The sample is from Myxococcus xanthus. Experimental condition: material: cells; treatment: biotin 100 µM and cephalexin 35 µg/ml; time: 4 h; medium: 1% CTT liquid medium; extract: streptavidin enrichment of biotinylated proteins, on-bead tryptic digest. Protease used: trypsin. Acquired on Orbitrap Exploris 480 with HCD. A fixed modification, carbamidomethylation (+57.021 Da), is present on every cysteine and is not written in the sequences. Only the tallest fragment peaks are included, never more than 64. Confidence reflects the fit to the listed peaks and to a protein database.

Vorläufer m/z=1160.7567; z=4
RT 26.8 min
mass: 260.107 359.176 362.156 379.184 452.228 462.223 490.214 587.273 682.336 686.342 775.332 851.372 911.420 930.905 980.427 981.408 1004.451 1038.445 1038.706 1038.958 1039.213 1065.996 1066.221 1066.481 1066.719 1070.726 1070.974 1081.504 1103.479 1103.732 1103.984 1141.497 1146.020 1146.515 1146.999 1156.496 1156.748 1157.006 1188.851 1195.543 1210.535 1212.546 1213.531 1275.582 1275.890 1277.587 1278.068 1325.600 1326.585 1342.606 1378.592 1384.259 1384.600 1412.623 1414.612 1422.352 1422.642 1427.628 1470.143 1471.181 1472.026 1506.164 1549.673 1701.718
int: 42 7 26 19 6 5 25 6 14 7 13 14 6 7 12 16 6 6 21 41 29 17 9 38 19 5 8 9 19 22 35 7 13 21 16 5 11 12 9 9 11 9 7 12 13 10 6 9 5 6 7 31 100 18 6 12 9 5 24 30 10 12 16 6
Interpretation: MVMQPVMCVHCEKAPCEYVCPVNATVHSDEGLNDMVYNR
Confidence in the match: 90%
Modifications: only the fixed ones; Formula: C193H303N55O62S8; Matched intensity: 48%; Bonds covered: 18 of 38
Peak identities: 359.176 -> internal-VMQ, 362.156 -> b3, 452.228 -> y3, 462.223 -> a4, 490.214 -> b4, 587.273 -> b5, 682.336 -> y5, 686.342 -> b6, 775.332 -> y13^2, 851.372 -> b14^2, 911.420 -> y7, 980.427 -> y25^3, 1065.996 -> y19^2, 1081.504 -> y9, 1146.020 -> y20^2, 1146.515 -> y20^2 isotope, 1156.496 -> p-NH3^4, 1156.748 -> p-NH3^4 isotope, 1157.006 -> p-NH3^4 2nd isotope, 1188.851 -> y30^3, 1195.543 -> y21^2, 1210.535 -> y10, 1213.531 -> b10, 1325.600 -> y11, 1384.259 -> y35^3, 1384.600 -> y35^3 isotope, 1412.623 -> y12, 1470.143 -> y25^2, 1549.673 -> y13, 1701.718 -> b14